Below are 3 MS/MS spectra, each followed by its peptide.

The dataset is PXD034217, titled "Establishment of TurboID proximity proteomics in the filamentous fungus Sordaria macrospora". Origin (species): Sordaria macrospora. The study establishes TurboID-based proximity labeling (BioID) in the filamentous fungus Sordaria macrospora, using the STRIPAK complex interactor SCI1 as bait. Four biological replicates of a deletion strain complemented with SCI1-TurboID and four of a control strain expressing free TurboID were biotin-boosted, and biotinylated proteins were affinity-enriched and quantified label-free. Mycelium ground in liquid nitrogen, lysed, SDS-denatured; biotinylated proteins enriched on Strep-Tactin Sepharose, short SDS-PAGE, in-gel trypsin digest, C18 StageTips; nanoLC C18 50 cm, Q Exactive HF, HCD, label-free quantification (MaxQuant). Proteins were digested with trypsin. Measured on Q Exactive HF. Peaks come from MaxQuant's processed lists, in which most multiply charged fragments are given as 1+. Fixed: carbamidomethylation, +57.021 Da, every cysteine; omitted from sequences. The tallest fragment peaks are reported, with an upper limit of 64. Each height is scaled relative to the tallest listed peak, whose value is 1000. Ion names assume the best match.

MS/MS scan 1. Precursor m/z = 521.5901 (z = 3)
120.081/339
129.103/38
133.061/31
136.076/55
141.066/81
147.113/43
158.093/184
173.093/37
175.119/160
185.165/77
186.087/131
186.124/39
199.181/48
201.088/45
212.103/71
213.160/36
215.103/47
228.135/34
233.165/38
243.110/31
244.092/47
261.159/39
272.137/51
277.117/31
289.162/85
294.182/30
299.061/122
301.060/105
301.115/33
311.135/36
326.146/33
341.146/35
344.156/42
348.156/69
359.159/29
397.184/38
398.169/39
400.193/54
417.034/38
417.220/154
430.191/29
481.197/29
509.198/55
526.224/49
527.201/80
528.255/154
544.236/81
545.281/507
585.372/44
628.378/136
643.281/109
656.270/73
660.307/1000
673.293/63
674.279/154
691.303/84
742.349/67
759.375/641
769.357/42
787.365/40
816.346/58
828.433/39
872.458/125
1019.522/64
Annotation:
m/z 175.119: y1 +R
m/z 289.162: y2 +N
m/z 417.220: y3 +Q
m/z 545.281: y4 +Q
m/z 660.307: y5 +D
m/z 759.375: y6 +V
m/z 872.458: y7 +L
m/z 1019.522: y8 +F
m/z 186.087: b2 +NA
m/z 243.110: b3 +G
m/z 344.156: b4 +T
m/z 544.236: b6 +AE
m/z 691.303: b7 +F
m/z 272.137: y2-NH3
m/z 400.193: y3-NH3
m/z 528.255: y4-NH3
m/z 643.281: y5-NH3
m/z 742.349: y6-NH3
m/z 326.146: b4-H2O
m/z 397.184: b5-H2O
m/z 398.169: b5-NH3
m/z 526.224: b6-H2O
m/z 673.293: b7-H2O
m/z 674.279: b7-NH3
m/z 787.365: b8-NH3
m/z 158.093: a2
m/z 173.093: TA internal
m/z 185.165: LV-CO internal
m/z 201.088: AE internal
m/z 213.160: LV internal
m/z 215.103: VD internal
m/z 233.165: FL-CO internal
m/z 244.092: DQ internal
m/z 261.159: FL internal
m/z 277.117: EF internal
m/z 348.156: AEF internal
m/z 359.159: GTAE internal
m/z 120.081: immonium F
Match: NAGTAEFLVDQQNR (99%)
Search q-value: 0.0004

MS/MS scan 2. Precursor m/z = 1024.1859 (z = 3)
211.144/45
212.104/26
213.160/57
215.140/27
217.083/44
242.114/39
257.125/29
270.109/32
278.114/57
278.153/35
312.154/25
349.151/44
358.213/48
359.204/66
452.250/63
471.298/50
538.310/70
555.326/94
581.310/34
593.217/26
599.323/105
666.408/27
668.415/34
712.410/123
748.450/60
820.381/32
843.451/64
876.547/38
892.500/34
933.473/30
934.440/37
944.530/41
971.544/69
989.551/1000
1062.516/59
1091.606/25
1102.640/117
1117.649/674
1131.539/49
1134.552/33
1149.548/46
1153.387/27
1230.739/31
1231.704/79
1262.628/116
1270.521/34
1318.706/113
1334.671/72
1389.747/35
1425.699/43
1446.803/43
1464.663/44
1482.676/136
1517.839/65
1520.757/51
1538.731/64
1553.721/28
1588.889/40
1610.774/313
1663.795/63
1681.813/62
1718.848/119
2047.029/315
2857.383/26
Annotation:
m/z 278.153: y2 +MK
m/z 538.310: y4 +FI
m/z 748.450: y6 +PI
m/z 892.500: y8 +GS
m/z 989.551: y9 +P
m/z 1102.640: y10 +I
m/z 1318.706: y12 +SE
m/z 1389.747: y13 +A
m/z 933.473: b8
m/z 1062.516: b9 +E
m/z 1149.548: b10 +S
m/z 1262.628: b11 +L
m/z 1425.699: b12 +Y
m/z 1610.774: b14 +NA
m/z 1681.813: b15 +A
m/z 971.544: y9-H2O
m/z 211.144: b2-NH3
m/z 1131.539: b10-H2O
m/z 1663.795: b15-H2O
m/z 213.160: VL internal
m/z 217.083: SE internal
m/z 242.114: PGS internal
m/z 257.125: NAA internal
m/z 278.114: YN internal
m/z 349.151: YNA internal
m/z 358.213: PIF internal
m/z 452.250: PGSPI internal
m/z 471.298: PIFI internal
m/z 599.323: PGSPIF internal
Match: KVLSEDNFESLYNAAASEIPGSPIFIMK (99%)
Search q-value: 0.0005

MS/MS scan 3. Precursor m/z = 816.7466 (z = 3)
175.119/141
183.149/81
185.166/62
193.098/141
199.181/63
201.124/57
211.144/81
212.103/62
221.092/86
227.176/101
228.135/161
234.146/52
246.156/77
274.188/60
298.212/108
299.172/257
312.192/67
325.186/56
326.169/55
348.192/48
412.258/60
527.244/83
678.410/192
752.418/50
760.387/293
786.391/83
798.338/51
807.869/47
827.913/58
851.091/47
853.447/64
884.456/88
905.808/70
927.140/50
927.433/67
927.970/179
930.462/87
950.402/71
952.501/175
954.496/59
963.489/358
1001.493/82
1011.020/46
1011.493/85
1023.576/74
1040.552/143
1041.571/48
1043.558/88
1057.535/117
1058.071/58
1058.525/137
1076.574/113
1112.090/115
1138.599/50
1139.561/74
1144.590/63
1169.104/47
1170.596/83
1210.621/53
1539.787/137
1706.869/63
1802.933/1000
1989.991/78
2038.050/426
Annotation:
m/z 234.146: y2 +SK
m/z 760.387: y7
m/z 1139.561: y10 +HEI
m/z 853.447: y15(2+)
m/z 1802.933: y16 +P
m/z 952.501: y17(2+) +T
m/z 221.092: b2 +GY
m/z 884.456: b16-H2O(2+)
m/z 193.098: a2
m/z 312.192: PLT internal
m/z 325.186: NPL internal
Match: GYNPLTPPDLLQHEIPQTAESK (90%)
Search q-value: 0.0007